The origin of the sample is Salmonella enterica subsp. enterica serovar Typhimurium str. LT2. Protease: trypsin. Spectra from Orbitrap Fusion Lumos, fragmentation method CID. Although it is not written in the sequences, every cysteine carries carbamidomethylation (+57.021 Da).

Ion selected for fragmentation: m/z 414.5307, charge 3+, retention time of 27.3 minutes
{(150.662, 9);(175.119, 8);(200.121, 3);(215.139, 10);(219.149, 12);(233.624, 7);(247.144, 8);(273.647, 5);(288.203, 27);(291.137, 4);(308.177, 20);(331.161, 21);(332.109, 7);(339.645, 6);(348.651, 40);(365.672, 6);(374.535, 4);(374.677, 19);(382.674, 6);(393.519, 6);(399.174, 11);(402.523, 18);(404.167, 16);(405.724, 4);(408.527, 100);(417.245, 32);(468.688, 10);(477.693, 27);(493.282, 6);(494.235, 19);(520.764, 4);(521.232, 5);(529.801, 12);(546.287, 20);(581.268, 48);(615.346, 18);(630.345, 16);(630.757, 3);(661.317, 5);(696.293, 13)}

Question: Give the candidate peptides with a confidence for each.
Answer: DGHALSDEEIR
Conf.: very high
Other contenders: none found

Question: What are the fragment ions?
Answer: 175.119 y(1)+ | 200.121 y(3)-H2O++ | 273.647 y(4)++ | 288.203 y(2)+ | 291.137 b(6)++ | 331.161 y(5)++ | 332.109 internal SDE | 339.645 b(7)-H2O++ | 348.651 b(7)++ | 365.672 y(6)-H2O++ | 374.677 y(6)++ | 404.167 b(8)-H2O++ | 408.527 prec-H2O+++ | 417.245 y(3)+ | 468.688 b(9)-H2O++ | 477.693 b(9)++ | 494.235 b(5)+ | 546.287 y(4)+ | 581.268 b(6)+ | 661.317 y(5)+ | 696.293 b(7)+